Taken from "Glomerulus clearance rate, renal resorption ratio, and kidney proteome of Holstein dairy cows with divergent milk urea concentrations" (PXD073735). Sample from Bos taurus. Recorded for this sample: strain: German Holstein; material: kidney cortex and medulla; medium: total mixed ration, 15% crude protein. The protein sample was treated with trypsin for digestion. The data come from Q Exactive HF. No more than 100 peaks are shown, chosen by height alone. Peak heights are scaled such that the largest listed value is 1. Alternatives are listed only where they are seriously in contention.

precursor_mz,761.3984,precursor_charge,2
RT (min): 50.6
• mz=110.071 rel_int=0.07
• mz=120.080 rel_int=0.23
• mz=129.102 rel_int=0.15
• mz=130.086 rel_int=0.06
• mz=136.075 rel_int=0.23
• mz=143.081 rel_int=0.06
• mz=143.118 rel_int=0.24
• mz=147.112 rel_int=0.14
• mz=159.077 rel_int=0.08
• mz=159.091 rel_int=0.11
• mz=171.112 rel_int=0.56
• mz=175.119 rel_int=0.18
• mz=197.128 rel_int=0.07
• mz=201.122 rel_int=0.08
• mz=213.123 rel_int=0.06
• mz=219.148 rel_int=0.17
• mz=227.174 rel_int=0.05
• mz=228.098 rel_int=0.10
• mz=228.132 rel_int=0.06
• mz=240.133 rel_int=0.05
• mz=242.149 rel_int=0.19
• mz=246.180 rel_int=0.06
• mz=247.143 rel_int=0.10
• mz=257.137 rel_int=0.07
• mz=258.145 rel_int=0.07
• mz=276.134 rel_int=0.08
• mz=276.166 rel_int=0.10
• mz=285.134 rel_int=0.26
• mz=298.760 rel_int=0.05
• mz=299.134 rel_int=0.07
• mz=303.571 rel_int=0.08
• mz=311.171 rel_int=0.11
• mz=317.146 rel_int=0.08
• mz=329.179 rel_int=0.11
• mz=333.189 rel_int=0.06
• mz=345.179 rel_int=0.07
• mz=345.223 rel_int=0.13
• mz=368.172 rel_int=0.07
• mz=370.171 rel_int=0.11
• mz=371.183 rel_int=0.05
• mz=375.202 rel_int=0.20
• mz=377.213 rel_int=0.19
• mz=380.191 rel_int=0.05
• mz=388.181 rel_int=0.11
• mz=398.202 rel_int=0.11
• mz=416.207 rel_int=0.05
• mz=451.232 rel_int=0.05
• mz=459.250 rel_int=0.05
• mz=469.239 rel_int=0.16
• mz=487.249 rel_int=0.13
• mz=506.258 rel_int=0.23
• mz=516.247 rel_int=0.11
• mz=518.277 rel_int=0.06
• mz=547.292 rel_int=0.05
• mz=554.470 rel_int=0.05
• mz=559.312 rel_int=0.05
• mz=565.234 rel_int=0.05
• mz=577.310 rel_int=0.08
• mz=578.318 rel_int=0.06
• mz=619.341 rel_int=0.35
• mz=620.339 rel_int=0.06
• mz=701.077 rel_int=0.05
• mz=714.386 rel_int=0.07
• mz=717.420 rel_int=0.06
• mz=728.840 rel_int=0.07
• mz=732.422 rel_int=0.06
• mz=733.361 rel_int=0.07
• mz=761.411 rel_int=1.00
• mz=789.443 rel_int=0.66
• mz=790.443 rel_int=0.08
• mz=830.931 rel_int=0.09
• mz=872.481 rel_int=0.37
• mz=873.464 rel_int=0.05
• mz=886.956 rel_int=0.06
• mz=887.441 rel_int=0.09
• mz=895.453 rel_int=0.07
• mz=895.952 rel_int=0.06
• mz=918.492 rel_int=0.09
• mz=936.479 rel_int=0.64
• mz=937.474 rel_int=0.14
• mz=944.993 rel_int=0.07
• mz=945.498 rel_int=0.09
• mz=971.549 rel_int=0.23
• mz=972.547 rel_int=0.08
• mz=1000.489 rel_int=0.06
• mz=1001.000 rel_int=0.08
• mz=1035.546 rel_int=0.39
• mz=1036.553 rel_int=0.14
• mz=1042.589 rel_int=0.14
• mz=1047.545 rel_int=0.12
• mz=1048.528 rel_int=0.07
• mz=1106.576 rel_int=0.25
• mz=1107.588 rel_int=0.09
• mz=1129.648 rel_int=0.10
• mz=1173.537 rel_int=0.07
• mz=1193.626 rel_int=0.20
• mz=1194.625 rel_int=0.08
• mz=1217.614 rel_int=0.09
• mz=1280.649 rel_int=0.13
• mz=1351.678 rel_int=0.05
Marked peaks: 175.119 y1, 276.166 y2, 377.213 y3, 506.258 y4, 619.341 y5, 732.422 y6, 789.443 y7, 936.479 y8, 1035.546 y9, 518.277 y9^2+, 1106.576 y10, 1193.626 y11, 1280.649 y12, 1351.678 y13, 171.112 b2, 242.149 b3, 329.179 b4, 487.249 b6, 872.481 y8-CH4SO, 971.549 y9-CH4SO, 1042.589 y10-CH4SO, 311.171 b4-H2O, 398.202 b5-H2O, 469.239 b6-H2O, 143.118 a2, 143.081 internal-AA, 159.077 internal-AS, 227.174 internal-LI, 240.133 internal-SAV-H2O, 258.145 internal-SAV, 317.146 internal-AASS, 345.179 internal-SSAV, 620.339 y5 M+1, 790.443 y7 M+1, 937.474 y8 M+1, 972.547 y9-CH4SO M+1, 1036.553 y9 M+1, 1107.588 y10 M+1, 1194.625 y11 M+1
What it could be:
1. VAASSAVM(+15.99)GLIETTR	confident
Mods: oxidation on M8
Molecular formula: C63H112N18O23S
Matched intensity: 53%
Cleavages seen: 13 of 14
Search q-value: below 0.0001
Taxon: Bos taurus
Neutral mass: 1520.782 Da